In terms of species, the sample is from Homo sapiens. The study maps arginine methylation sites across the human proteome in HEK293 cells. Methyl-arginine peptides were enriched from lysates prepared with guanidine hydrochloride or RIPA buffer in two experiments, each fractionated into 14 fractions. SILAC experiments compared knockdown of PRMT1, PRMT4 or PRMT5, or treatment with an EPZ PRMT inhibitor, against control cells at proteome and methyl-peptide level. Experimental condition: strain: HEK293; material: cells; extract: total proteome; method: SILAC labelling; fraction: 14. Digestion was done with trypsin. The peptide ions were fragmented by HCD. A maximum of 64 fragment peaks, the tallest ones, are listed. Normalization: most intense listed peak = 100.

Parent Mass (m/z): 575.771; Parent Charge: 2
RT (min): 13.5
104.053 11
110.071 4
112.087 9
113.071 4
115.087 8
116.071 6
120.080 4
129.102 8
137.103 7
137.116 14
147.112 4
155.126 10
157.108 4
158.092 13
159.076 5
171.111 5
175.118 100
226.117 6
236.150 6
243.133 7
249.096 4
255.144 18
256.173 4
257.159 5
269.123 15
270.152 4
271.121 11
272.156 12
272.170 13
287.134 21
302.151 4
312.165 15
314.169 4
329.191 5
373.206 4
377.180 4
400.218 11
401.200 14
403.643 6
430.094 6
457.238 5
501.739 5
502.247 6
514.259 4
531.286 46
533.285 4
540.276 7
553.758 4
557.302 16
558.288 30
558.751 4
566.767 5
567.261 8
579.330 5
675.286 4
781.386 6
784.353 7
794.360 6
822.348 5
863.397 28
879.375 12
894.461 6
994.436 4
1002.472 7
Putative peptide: MRGNDTFGPR
Est. probability: 99%
Modified residues: none
Molecular formula: C47H75N17O15S
Calculated mass: 1149.5349 Da
Share of listed intensity explained: 44%
Backbone bonds with an ion: 5 of 9
Protein match: A-kinase anchor protein 8-like (AKAP8L, Q9ULX6)
Organism: Homo sapiens
Ion assignments: 104.053 -> imm M; 112.087 -> imm R-NH3; 120.080 -> imm F; 157.108 -> y_1-H2O; 158.092 -> y_1-NH3; 175.118 -> y_1; 255.144 -> y_2-NH3; 271.121 -> b_2-NH3; 272.170 -> y_2; 302.151 -> internal FGP; 312.165 -> y_3-NH3; 329.191 -> y_3; 501.739 -> y_9-NH3 2+; 566.767 -> precursor-H2O 2+; 567.261 -> precursor-NH3 2+; 675.286 -> b_6; 794.360 -> a_7; 822.348 -> b_7; 863.397 -> y_8; 879.375 -> b_8; 1002.472 -> y_9-NH3